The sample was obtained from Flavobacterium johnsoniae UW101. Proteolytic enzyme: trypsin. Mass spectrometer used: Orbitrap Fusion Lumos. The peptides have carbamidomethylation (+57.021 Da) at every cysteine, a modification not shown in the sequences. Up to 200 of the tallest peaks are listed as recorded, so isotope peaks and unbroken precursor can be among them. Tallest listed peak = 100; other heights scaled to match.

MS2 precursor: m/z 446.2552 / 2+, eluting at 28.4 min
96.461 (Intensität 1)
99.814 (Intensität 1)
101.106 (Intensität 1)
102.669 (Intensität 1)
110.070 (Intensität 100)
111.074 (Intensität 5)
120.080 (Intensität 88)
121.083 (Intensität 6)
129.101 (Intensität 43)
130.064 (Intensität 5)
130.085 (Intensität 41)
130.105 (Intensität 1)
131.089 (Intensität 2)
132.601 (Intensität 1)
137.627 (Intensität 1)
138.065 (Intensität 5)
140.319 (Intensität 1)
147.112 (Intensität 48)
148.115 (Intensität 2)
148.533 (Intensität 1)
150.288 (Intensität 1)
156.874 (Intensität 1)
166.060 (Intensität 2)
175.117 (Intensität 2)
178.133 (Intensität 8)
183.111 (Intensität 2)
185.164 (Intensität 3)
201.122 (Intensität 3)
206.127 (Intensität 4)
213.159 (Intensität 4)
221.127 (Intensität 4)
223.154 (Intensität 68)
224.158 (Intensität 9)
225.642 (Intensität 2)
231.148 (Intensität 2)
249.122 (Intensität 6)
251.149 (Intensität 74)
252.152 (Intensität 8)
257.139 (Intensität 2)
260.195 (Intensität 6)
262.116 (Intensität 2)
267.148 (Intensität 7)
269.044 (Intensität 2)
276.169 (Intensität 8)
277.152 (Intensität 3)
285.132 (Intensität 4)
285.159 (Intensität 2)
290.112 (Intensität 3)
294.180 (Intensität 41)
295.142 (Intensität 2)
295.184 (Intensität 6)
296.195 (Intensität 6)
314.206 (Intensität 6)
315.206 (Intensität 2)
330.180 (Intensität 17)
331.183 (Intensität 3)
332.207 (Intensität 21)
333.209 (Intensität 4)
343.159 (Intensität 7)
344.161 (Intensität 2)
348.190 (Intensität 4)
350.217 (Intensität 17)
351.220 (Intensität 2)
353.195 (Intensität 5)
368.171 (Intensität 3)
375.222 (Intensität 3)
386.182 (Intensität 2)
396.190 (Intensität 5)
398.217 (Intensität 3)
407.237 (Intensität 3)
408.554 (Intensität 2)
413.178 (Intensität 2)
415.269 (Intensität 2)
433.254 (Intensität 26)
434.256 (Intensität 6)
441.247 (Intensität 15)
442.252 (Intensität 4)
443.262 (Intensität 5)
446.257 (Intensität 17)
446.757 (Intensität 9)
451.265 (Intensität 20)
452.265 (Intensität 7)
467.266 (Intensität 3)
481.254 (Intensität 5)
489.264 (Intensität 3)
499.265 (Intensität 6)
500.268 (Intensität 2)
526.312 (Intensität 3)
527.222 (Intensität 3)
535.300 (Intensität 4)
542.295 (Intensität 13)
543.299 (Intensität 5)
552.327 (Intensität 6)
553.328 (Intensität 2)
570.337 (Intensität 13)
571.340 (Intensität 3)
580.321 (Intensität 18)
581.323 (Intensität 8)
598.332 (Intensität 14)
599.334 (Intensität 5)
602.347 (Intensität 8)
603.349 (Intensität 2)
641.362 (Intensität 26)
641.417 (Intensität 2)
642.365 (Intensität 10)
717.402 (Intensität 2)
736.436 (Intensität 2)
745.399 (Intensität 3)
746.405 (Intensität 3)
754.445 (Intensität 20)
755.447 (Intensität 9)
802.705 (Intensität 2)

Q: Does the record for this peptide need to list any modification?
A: No modification to report.

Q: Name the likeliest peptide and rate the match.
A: HLVTFFK
Confidence in the match: 99%

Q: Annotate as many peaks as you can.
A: 110.070 imm H, 120.080 imm F, 251.149 b2, 223.154 a2, 147.112 y1, 129.101 y1-H2O, 130.085 y1-NH3, 294.180 y2, 641.362 y5, 433.254 b4-H2O, 332.207 b3-H2O, 754.445 y6, 451.265 b4, 580.321 b5-H2O, 350.217 b3, 446.257 parent^2+, 330.180 int VTF-H2O, 441.247 y3, 598.332 b5, 542.295 y4, 570.337 a5, 642.365 y5 isotope, 446.757 parent^2+ isotope, 224.158 a2 isotope, 755.447 y6 isotope, 252.152 b2 isotope, 276.169 y2-H2O, 581.323 b5-H2O isotope, 267.148 int FF-CO, 452.265 b4 isotope, 295.184 y2 isotope, 249.122 int TF, 434.256 b4-H2O isotope, 314.206 int LVT, 296.195 int LVT-H2O, 121.083 imm F isotope, 543.299 y4 isotope, 599.334 b5 isotope, 396.190 int TFF, 111.074 imm H isotope, 442.252 y3 isotope, 348.190 int VTF, 221.127 int TF-CO, 213.159 int LV, 333.209 b3-H2O isotope, 745.399 b6, 571.340 a5 isotope, 331.183 int VTF-H2O isotope, 201.122 int VT, 185.164 int LV-CO, 746.405 b6 isotope, 277.152 y2-NH3, 351.220 b3 isotope, 131.089 y1-NH3 isotope, 717.402 a6, 183.111 int VT-H2O, 148.115 y1 isotope, 736.436 y6-H2O, 295.142 int FF, 130.105 y1-H2O isotope, 101.106 imm K